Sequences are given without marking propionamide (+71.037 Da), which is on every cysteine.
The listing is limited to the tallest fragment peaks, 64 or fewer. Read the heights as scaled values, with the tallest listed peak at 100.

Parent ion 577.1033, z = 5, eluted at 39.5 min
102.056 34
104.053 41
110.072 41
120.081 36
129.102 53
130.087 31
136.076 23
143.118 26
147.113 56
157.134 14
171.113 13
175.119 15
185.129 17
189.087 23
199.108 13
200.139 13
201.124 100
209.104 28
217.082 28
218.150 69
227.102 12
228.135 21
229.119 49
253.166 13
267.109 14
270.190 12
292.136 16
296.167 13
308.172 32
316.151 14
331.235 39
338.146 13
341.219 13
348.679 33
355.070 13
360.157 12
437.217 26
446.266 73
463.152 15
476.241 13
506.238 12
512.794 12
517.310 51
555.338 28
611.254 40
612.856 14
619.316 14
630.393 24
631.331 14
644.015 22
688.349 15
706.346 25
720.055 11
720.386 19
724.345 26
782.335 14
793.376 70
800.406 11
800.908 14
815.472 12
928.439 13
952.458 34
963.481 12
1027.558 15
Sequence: VAHECILDIRPLKEETGISEMDIAK
ID confidence: high
Other possibilities: none close
Mods: only the fixed ones
Chemical formula: C124H209N33O41S2
Calculated monoisotopic mass: 2880.4725 Da
Mass error: +2.6 ppm
Bond coverage: 13 of 24
Residues whose order the peaks leave open: V1-A2, L7-D8, I9-T16, G17-I18, E20-M21
Assigned peaks:
102.056 34 imm(E)
104.053 41 imm(M)
110.072 41 imm(H)
120.081 36 none
129.102 53 y1-H2O
130.087 31 y1-NH3
136.076 23 none
143.118 26 a2
147.113 56 y1
157.134 14 internal IA-CO
171.113 13 b2
175.119 15 none
185.129 17 internal IA
189.087 23 internal SE-CO
199.108 13 none
200.139 13 y2-H2O
201.124 100 y2-NH3
209.104 28 internal AH
217.082 28 internal SE
218.150 69 y2
227.102 12 none
228.135 21 none
229.119 49 internal LD
253.166 13 none
267.109 14 internal HE
270.190 12 internal IR
292.136 16 none
296.167 13 none
308.172 32 b3
316.151 14 none
331.235 39 y3
338.146 13 internal AHE
341.219 13 none
348.679 33 none
355.070 13 none
360.157 12 internal MDI
437.217 26 b4
446.266 73 y4
463.152 15 internal SEMD
476.241 13 none
506.238 12 none
512.794 12 none
517.310 51 none
555.338 28 none
611.254 40 b5
612.856 14 none
619.316 14 none
630.393 24 none
631.331 14 none
644.015 22 y17^3
688.349 15 none
706.346 25 y6
720.055 11 y19^3
720.386 19 y19^3 13C
724.345 26 b6
782.335 14 none
793.376 70 y7
800.406 11 none
800.908 14 none
815.472 12 none
928.439 13 none
952.458 34 b8
963.481 12 y9
1027.558 15 none

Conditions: Digested with trypsin. Data acquired on Q Exactive.